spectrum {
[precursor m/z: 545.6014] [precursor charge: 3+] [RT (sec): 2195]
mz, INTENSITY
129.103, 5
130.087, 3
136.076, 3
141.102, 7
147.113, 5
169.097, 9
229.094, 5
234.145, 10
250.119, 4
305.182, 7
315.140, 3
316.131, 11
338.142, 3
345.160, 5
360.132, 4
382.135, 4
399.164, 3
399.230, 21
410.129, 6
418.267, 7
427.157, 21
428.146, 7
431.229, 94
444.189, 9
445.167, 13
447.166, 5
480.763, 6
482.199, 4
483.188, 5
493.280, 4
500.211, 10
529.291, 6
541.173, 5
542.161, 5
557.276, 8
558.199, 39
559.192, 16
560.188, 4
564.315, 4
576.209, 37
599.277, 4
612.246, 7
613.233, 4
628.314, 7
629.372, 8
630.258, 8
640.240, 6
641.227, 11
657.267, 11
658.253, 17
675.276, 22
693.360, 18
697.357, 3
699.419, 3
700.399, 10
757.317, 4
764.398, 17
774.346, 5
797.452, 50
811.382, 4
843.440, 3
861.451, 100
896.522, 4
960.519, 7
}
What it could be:
  ESNNMVVPAM[+15.9949]QLASK (prob. 99%)
PTMs: oxidation on M10
Chemical formula: C67H115N19O24S2
Mass error: +1.2 ppm
Cleavages seen: 10 of 14
Species: Homo sapiens
Neutral mass: 1633.782 Da
Residues the ladder does not order: E1-N4, M10-Q11
Fragment matches: 129.10 y1-H2O | 130.09 y1-NH3 | 141.10 internal PA-CO | 147.11 y1 | 169.10 internal PA | 229.09 internal NN | 234.15 y2 | 305.18 y3 | 316.13 internal PAM[+15.9949] | 345.16 internal NMV | 360.13 internal NNM | 399.23 y8-CH4SO++ | 418.27 y4 | 427.16 b4-H2O | 428.15 b4-NH3 | 431.23 y8++ | 444.19 internal PAM[+15.9949]Q | 445.17 b4 | 447.17 internal SNNM | 480.76 y9++ | 557.28 internal PAM[+15.9949]QL | 558.20 b5-H2O | 576.21 b5 | 628.31 internal PAM[+15.9949]QLA | 657.27 b6-H2O | 658.25 b6-NH3 | 675.28 b6 | 693.36 y6 | 700.40 y7-CH4SO | 757.32 b7-NH3 | 764.40 y7 | 774.35 b7 | 797.45 y8-CH4SO | 843.44 y8-H2O | 861.45 y8 | 896.52 y9-CH4SO | 960.52 y9

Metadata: The sample was taken from Homo sapiens. Peptides were generated by digestion with trypsin. Peptides were fragmented with HCD.